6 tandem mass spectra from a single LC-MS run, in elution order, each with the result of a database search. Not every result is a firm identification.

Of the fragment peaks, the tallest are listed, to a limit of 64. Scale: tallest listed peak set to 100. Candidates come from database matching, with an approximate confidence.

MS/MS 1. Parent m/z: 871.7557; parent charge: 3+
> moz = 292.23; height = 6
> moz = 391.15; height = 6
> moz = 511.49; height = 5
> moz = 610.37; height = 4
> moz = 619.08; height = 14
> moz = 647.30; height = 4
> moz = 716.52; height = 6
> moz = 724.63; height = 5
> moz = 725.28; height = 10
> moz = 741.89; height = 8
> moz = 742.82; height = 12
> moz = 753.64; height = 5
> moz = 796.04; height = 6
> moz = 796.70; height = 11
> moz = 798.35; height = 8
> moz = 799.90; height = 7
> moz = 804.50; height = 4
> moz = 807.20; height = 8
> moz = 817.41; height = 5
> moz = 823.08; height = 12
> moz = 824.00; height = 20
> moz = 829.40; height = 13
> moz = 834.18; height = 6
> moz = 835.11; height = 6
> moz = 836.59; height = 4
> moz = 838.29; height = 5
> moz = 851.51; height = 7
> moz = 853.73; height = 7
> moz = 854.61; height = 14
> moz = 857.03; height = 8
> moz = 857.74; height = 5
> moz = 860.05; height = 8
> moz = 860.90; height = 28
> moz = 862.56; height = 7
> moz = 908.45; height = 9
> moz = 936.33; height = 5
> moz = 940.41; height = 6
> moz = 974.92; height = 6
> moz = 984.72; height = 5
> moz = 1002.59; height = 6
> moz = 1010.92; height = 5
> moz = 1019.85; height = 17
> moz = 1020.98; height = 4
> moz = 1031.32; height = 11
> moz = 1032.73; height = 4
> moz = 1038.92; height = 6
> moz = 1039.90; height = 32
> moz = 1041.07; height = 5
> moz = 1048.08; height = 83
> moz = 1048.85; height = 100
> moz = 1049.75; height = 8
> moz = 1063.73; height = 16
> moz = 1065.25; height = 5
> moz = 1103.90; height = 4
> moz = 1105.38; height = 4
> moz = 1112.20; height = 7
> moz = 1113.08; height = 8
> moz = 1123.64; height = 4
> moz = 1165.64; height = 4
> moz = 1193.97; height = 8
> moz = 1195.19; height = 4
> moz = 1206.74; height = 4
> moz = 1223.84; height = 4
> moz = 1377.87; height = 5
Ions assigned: 908.45 -> y7, 1123.64 -> y9 +SK, 619.08 -> y10++ +L, 725.28 -> y12++ +PD, 1048.08 -> y17++, 1112.20 -> y18++ +K, 1193.97 -> y19++ +Y, 391.15 -> b3 +LNY, 1002.59 -> b8, 1165.64 -> b9 +Y, 823.08 -> b20+++
Proposed sequence: LNYKPQEEYPDLSKHNNHM(cam)AK
Match confidence: 10%
Runners-up: LNYKPQEEYPDLSKHNNH(cam)MAK (prob. 10%); LNYKPQEEYPDLSKH(cam)NNHMAK (prob. 10%); LNYKPQEEYPDLSK(cam)HNNHMAK (prob. 5%)

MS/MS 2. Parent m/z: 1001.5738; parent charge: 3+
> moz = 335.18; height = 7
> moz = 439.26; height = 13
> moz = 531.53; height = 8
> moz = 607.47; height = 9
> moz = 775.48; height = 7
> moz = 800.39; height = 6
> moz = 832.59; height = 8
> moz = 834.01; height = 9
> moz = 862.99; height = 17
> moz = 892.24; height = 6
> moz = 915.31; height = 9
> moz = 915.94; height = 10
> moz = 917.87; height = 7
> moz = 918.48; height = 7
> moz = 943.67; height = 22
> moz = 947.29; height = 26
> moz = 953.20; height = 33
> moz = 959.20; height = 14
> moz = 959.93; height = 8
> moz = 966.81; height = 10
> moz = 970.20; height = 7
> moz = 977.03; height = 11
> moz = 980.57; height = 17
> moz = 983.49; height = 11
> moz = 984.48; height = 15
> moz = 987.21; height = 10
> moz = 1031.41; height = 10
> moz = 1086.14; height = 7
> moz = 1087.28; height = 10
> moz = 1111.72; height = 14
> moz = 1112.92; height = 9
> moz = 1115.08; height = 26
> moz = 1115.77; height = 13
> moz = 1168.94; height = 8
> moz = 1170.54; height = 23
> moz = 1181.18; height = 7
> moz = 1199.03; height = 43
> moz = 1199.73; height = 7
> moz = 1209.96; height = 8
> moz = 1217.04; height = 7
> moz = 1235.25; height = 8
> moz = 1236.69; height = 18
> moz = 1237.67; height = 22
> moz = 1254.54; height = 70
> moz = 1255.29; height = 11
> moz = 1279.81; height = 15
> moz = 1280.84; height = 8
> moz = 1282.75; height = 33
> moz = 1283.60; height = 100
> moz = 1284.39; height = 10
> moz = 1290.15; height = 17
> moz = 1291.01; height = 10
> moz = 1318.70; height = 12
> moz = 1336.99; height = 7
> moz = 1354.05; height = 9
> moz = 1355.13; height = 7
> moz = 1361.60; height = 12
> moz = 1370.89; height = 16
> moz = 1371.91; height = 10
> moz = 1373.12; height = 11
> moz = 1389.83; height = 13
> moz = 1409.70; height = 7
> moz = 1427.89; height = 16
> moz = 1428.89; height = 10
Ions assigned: 531.53 -> y5, 1427.89 -> y12, 1115.08 -> y21++, 1199.03 -> y23++ +PA, 1282.75 -> y25++ +PA, 1318.70 -> y26++ +A, 1354.05 -> y27++ +A, 959.20 -> y29+++ +PA, 439.26 -> b5, 607.47 -> b7 +PA, 775.48 -> b9 +PA, 943.67 -> b11 +PA, 1111.72 -> b13 +PA, 1279.81 -> b15 +PA, 1236.69 -> b25++, 1336.99 -> b27++ +LS, 915.31 -> b28+++ +A, 953.20 -> b29+++ +I, 1280.84 -> b15 isotope
Proposed sequence: KPAAAPAPAPAPAPAPAKPKEEK(cam)IDLSAIK
Match confidence: 10%
Runners-up: KPAAAPAPAPAPAPAPAKPK(cam)EEKIDLSAIK (prob. 10%); KPAAAPAPAPAPAPAPAKPKEEKID(cam)LSAIK (prob. 5%); KPAAAPAPAPAPAPAPAKPKE(cam)EKIDLSAIK (prob. 5%)

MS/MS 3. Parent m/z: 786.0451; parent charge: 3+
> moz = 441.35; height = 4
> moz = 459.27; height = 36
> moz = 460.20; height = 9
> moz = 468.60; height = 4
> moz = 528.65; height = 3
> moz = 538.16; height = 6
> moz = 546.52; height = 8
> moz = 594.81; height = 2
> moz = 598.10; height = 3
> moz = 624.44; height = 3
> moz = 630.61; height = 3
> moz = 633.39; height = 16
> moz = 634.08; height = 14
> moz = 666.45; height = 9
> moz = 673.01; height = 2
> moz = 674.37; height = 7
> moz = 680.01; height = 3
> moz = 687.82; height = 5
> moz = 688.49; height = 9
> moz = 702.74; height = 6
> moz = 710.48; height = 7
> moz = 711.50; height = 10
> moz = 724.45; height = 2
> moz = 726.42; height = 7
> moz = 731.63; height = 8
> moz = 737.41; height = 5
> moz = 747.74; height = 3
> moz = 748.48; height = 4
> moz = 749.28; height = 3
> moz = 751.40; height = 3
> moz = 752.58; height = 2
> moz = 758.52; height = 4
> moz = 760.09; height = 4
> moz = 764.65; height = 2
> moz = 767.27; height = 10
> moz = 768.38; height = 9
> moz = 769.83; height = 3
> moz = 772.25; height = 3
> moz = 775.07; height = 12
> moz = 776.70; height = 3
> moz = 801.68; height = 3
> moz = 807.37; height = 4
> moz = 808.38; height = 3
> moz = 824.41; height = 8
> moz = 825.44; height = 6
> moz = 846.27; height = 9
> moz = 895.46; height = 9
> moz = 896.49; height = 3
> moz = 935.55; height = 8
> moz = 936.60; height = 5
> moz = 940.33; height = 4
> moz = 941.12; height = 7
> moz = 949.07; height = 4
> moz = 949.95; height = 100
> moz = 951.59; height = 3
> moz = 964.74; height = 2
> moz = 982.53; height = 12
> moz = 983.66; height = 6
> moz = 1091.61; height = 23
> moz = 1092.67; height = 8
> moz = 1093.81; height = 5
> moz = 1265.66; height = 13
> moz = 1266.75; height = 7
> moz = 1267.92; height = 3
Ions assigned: 459.27 -> y5, 737.41 -> y7 +YD, 824.41 -> y8 +S, 895.46 -> y9 +A, 982.53 -> y10 +S, 1265.66 -> y12 +PW, 633.39 -> y12++, 846.27 -> y16++, 666.45 -> b5, 1091.61 -> b9, 594.81 -> b10++ +P, 767.27 -> b13++ +WSA, 441.35 -> y5-H2O, 807.37 -> y8-NH3, 460.20 -> y5 isotope, 808.38 -> y8-NH3 isotope, 896.49 -> y9 isotope, 983.66 -> y10 isotope, 1266.75 -> y12 isotope
Proposed sequence: (cam)-DIKHDPSLQPWSASYDPGSAK
Match confidence: 15%
Runners-up: D(cam)IKHDPSLQPWSASYDPGSAK (prob. 10%); DIKH(cam)DPSLQPWSASYDPGSAK (prob. 5%); DIK(cam)HDPSLQPWSASYDPGSAK (prob. 5%)

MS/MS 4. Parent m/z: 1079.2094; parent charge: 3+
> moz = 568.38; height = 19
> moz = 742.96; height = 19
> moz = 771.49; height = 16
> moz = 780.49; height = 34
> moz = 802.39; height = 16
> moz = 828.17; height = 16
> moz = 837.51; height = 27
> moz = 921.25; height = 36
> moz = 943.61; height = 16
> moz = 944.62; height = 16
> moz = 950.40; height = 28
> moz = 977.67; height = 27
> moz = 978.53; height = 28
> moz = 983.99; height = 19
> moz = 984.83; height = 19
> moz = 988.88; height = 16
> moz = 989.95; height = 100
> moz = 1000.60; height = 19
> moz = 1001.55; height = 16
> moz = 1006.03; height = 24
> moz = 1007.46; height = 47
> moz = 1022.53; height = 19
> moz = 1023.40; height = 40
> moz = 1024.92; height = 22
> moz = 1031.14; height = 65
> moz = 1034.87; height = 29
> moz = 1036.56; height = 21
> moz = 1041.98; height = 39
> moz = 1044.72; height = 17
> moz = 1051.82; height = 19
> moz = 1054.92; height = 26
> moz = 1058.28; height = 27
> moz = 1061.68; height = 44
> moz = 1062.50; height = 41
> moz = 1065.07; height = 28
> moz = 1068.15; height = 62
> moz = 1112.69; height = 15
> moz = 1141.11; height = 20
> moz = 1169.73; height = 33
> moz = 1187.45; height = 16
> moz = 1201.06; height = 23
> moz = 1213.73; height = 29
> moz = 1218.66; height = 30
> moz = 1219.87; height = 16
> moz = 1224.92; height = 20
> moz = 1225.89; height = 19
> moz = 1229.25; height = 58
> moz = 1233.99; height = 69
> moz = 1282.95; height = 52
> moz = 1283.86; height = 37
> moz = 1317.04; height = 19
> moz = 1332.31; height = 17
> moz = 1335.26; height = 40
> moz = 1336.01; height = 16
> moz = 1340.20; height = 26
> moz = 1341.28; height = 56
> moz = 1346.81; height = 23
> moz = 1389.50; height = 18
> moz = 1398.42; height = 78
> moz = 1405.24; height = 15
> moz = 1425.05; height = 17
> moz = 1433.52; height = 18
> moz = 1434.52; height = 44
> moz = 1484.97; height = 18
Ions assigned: no assignments
Proposed sequence: unassigned

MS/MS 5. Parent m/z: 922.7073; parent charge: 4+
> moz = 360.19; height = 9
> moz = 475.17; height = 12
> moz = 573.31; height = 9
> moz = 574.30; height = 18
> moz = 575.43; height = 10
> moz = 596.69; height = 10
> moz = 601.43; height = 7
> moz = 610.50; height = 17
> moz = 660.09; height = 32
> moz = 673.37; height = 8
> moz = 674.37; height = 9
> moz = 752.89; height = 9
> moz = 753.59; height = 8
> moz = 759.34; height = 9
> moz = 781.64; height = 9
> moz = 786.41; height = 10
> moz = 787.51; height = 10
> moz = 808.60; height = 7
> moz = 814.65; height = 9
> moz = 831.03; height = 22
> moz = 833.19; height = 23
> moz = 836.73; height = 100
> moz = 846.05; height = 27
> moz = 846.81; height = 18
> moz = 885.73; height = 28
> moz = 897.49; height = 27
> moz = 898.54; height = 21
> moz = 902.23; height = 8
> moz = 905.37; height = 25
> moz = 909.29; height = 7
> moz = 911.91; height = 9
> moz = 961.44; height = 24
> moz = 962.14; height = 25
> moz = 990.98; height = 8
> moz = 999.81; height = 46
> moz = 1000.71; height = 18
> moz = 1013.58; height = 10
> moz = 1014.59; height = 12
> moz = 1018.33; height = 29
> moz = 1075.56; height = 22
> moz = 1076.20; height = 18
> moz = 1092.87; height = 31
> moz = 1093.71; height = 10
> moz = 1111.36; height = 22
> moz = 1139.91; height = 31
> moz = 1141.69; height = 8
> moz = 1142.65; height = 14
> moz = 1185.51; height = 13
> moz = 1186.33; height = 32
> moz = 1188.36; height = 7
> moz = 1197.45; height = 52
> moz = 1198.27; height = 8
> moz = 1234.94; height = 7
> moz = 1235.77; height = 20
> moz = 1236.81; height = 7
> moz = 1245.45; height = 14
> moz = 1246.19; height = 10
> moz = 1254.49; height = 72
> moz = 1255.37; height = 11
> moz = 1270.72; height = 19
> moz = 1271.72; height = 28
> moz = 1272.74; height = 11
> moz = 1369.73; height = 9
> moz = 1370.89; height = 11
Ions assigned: 814.65 -> y14++, 999.81 -> y18++, 1092.87 -> y20++ +GE, 1185.51 -> y21++ +W, 610.50 -> b12++, 660.09 -> b13++ +V, 752.89 -> b14++ +W, 781.64 -> b15++ +G, 846.05 -> b16++ +E
Proposed sequence: SGARVDHQTGPIVWGEPGTN(deam)GQHAFYQLIHQGTK
Match confidence: 25%
Runners-up: SGARVDHQTGPIVWGEPGTNGQHAFYQLIHQ(deam)GTK (prob. 15%); SGARVDHQTGPIVWGEPGTNGQHAFYQ(deam)LIHQGTK (prob. 15%)

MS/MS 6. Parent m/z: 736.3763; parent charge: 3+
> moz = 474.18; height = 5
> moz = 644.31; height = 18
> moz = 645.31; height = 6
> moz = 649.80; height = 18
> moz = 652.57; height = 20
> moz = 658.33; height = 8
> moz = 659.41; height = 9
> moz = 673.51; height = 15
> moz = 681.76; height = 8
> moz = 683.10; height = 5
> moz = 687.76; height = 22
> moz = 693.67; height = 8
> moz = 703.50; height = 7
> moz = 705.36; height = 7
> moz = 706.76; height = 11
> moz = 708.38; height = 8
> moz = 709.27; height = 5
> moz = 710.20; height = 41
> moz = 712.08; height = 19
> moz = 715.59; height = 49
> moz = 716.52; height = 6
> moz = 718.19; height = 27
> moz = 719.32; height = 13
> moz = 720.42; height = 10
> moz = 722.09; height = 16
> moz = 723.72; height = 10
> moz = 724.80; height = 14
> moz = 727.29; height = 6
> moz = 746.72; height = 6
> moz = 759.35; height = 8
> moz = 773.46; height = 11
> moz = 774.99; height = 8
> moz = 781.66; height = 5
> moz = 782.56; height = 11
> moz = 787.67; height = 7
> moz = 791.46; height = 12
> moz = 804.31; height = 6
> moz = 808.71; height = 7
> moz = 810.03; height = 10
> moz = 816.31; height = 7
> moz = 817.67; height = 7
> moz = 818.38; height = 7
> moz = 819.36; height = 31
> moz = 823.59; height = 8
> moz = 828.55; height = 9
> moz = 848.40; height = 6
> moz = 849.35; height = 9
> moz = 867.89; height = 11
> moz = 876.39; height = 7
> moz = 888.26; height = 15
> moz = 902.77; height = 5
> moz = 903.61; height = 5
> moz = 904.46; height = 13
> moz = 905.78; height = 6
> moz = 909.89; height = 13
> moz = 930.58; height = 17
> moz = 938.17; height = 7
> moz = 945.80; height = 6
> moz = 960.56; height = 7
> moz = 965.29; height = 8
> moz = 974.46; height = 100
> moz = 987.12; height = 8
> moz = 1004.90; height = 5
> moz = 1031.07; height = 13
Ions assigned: 474.18 -> y5, 644.31 -> y7 +AV, 773.46 -> y8 +E, 904.46 -> y9 +M, 708.38 -> y13++, 823.59 -> y15++ +ET, 888.26 -> y16++ +E, 974.46 -> y18++ +GD, 652.57 -> b11++, 718.19 -> b12++ +M, 782.56 -> b13++ +E, 867.89 -> b15++ +AV, 645.31 -> y7 isotope
Proposed sequence: FLGDEETVRK(cam)AMEAVAAQGK
Match confidence: 55%
Runners-up: FLGDEE(cam)TVRKAMEAVAAQGK (prob. 10%)

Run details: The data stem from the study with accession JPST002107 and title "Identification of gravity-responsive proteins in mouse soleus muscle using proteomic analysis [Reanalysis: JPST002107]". Species of origin: Mus musculus. The proteins were cleaved with trypsin. Data were collected on LTQ Orbitrap Elite. Fragment tolerance: 0.5 m/z.